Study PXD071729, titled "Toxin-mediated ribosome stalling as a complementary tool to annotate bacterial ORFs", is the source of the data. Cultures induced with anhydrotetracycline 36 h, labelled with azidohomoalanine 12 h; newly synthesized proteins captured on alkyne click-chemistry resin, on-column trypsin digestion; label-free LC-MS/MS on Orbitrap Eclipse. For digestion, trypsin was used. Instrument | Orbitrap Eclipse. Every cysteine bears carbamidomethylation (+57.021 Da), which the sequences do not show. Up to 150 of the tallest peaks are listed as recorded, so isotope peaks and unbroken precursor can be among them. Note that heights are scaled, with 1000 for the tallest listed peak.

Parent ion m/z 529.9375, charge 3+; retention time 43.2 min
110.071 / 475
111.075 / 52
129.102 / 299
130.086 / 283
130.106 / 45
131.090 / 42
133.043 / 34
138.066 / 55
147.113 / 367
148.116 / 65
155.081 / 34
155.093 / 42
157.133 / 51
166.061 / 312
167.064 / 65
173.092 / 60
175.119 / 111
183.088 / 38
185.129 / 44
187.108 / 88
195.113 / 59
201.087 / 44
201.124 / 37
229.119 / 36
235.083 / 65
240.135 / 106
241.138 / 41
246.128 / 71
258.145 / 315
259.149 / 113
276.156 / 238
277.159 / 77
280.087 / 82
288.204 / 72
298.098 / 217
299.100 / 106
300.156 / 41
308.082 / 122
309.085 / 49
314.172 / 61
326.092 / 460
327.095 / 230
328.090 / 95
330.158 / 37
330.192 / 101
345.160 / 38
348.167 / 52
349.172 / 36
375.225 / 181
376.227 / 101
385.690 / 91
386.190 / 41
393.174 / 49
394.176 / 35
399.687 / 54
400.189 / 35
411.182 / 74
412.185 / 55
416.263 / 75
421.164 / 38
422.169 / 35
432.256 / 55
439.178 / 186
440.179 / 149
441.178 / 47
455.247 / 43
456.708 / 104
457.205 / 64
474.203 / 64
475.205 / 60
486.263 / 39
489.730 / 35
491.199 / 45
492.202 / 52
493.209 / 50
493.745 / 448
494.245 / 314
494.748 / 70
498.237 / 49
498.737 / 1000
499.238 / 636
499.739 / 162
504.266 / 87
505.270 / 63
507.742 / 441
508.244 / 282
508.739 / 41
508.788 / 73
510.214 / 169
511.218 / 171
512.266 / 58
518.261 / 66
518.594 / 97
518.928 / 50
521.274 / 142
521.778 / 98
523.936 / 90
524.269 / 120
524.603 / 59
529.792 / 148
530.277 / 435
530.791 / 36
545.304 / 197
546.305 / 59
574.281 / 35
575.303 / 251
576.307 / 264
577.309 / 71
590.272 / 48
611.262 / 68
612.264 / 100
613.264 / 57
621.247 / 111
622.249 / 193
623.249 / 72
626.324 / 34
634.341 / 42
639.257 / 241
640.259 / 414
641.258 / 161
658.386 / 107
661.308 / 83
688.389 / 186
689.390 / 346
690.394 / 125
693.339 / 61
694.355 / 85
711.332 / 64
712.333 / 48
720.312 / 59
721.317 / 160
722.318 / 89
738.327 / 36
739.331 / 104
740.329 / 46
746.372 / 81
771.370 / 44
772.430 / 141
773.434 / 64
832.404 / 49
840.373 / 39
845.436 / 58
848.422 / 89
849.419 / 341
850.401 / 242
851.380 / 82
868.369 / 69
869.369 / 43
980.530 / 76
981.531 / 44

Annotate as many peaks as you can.
175.119 is y1, 288.204 is y2, 416.263 is y3, 545.304 is y4, 658.386 is y5, 772.430 is y6, 455.247 is y7 2+, 980.530 is y8, 694.355 is y12 2+, 201.087 is b2, 491.199 is b5-H2O, 590.272 is b6-H2O, 661.308 is b7-H2O, 399.687 is b8-H2O 2+, 456.708 is b9-H2O 2+, 173.092 is a2, 523.936 is precursor-H2O 3+, 524.269 is precursor-NH3 3+, 110.071 is imm(H), 111.075 is imm(H) M+1, 400.189 is b8-H2O 2+ M+1, 457.205 is b9-H2O 2+ M+1, 524.603 is precursor-NH3 3+ M+1, 546.305 is y4 M+1, 773.434 is y6 M+1, 981.531 is y8 M+1

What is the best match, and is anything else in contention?
#1 EAGNHVAHNIEQLR, 99%

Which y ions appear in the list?
y1, y2, y3, y4, y5, y6, y7, y8 and y12.